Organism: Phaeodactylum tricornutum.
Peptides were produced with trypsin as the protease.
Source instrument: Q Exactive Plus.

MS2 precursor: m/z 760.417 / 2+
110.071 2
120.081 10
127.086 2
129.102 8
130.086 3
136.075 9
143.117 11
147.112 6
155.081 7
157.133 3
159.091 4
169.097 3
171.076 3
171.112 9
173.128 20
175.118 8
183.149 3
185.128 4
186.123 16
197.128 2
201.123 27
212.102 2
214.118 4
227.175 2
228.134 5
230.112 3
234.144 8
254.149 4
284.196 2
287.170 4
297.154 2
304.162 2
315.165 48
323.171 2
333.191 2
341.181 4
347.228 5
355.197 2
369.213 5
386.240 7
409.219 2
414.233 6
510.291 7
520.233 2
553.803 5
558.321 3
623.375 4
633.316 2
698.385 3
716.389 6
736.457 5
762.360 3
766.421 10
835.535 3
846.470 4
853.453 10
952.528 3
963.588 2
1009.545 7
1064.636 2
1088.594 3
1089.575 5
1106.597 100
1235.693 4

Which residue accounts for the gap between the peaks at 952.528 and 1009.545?
Taking the difference yields 57.017, in agreement with glycine (G), residue mass 57.021.

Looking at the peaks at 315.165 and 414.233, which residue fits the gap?
Peak-to-peak difference 99.068; matches valine (V), residue mass 99.068.

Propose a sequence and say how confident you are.
#1 SLNVPGVSPFLFSR	99%

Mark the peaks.
1106.597: y10 | 315.165: b3 | 201.123: b2 | 173.128: a2 | 186.123: internal-NV-CO | 120.081: imm(F) | 853.453: y7 | 766.421: y6 | 175.118: y1 | 1009.545: y9 | 155.081: internal-PG | 386.240: a4 | 414.233: b4 | 553.803: y10++ | 228.134: internal-LN | 1089.575: y10-NH3 | 254.149: internal-VPG | 214.118: internal-NV | 287.170: a3 | 341.181: internal-PGVS | 952.528: y8 | 1088.594: y10-H2O | 297.154: b3-H2O | 197.128: internal-VP | 127.086: internal-PG-CO | 409.219: y3

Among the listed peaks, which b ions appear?
b2, b3 and b4.

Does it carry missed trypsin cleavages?
Count: 0.

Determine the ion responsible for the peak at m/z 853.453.
The peak at m/z 853.453 is y7: the last 7 residues (SPFLFSR), charge 1+.

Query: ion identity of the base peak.
Peak m/z 1106.597 -> y10: the last 10 residues (PGVSPFLFSR), charge 1+.